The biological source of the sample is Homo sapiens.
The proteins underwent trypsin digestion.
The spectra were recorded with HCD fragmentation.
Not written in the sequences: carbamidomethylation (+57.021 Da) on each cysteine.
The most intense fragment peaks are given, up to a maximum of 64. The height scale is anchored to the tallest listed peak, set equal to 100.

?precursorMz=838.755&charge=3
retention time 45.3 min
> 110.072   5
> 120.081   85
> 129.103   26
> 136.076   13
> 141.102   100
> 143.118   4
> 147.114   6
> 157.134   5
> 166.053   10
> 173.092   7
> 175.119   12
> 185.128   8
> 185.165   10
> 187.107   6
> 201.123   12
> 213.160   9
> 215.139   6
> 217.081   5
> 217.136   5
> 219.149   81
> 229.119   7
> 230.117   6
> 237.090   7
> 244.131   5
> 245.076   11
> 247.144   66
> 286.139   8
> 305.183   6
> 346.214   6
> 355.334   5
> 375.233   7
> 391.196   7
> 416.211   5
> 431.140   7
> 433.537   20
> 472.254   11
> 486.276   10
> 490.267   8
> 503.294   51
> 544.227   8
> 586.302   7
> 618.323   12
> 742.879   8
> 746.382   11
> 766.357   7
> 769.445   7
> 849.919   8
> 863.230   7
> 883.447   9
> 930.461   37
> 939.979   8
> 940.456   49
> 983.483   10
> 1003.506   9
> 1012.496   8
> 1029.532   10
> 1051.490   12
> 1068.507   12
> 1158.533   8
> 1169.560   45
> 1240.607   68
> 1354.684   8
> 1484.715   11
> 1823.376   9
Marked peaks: 175.119 y1 +R | 375.233 y3 +SI | 503.294 y4 +Q | 618.323 y5 +D | 746.382 y6 +Q | 883.447 y7 +H | 940.456 y8 +G | 1068.507 y9 +Q | 1169.560 y10 +T | 1240.607 y11 +A | 1484.715 y13 +MI | 742.879 y13++ | 849.919 y15++ +DV | 486.276 y4-NH3 | 1051.490 y9-NH3 | 1012.496 b9-H2O | 157.134 int. IA-CO | 173.092 int. AT | 185.128 int. IA | 185.165 int. VL-CO | 201.123 int. SI | 213.160 int. VL | 217.081 int. DE-CO | 219.149 int. FV-CO | 229.119 int. LD | 245.076 int. DE | 247.144 int. FV | 286.139 int. ADV | 431.140 int. DEAD | 110.072 Imm-H | 120.081 Imm-F
Peptide call: [Acetyl]-VFVLDEADVMIATQGHQDQSIR
Confidence: 90%
Modified residues: acetylation on the N-terminus | Chemical formula: C108H172N30O37S | Theoretical neutral mass: 2513.2220 Da | Explained intensity: 62% | Bond coverage: 12 of 21 | Stretches of unproven order: V1-A7, D8-V9, M10-I11, S20-I21